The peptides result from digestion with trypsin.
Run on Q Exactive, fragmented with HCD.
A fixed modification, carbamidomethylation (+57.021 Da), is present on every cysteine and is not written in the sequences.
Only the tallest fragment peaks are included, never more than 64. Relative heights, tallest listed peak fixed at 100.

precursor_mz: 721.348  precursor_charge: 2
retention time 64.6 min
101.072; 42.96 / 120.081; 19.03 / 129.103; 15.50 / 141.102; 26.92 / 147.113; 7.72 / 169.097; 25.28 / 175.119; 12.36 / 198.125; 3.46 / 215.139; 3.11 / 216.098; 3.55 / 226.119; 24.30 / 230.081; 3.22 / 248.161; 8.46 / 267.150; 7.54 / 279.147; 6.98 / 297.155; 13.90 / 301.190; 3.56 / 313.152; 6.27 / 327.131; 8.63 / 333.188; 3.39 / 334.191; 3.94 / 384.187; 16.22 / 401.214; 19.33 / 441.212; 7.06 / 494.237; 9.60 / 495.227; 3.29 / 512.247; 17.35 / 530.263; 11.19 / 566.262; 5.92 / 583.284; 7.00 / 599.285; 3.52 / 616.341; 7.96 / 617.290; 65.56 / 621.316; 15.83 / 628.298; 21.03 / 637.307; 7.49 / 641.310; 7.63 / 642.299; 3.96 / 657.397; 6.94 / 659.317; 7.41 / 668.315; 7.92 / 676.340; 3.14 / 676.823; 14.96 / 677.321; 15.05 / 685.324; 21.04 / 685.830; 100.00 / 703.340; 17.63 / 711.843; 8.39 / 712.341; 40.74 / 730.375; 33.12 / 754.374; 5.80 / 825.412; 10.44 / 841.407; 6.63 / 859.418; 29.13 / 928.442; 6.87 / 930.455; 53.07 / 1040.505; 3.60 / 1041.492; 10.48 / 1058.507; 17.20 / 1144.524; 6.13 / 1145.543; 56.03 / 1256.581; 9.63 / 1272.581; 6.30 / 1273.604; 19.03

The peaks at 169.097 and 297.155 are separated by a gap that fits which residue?
gap=128.058; residue=glutamine (Q); residue mass=128.059

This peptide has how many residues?
It contains 13 residues.

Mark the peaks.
[(101.072, "Q immonium"), (129.103, "y1-H2O+"), (141.102, "a2+"), (147.113, "y1+"), (169.097, "b2+"), (198.125, "internal PQ-CO"), (216.098, "internal QS"), (226.119, "internal PQ"), (248.161, "y2+"), (279.147, "b3-H2O+"), (297.155, "b3+"), (313.152, "internal PQS"), (384.187, "b4+"), (401.214, "y3+"), (441.212, "internal PQSQ"), (494.237, "b5-H2O+"), (495.227, "b5-NH3+"), (512.247, "b5+"), (530.263, "y4+"), (566.262, "b6-NH3+"), (583.284, "b6+"), (599.285, "y5-H2O+"), (617.290, "y5+"), (628.298, "y11-H2O++"), (637.307, "y11++"), (676.823, "y12-H2O++"), (677.321, "y12-NH3++"), (685.830, "y12++"), (712.341, "precursor-H2O++"), (730.375, "y6+"), (825.412, "b8+"), (841.407, "y7-H2O+"), (859.418, "y7+"), (930.455, "y8+"), (1040.505, "y9-H2O+"), (1041.492, "b10+"), (1058.507, "y9+"), (1145.543, "y10+"), (1256.581, "y11-NH3+"), (1273.604, "y11+")]

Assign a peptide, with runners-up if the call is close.
APQSQAEISEH[Oxidation]TK
Certainty: 0.90